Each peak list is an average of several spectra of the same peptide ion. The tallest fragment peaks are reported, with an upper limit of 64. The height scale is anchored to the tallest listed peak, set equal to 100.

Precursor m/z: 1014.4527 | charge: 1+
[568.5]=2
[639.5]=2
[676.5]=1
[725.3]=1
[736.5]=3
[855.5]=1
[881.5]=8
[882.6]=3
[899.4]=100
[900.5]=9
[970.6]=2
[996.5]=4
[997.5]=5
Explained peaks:
y6: 736.5
y7-H2O: 881.5
y7-H2O 13C: 882.6
y7: 899.4
y7 13C: 900.5
parent-H2O: 996.5
Peptide candidates:
#1 DYPATYER, 0.98
Modified residues: none
Molecular formula: C45H63N11O16
Calculated mass: 1013.4454 Da
Bonds covered: 2 of 7

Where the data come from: The sample was obtained from Escherichia coli. The fragmentation method was CID. Fragment tolerance: 0.5 m/z.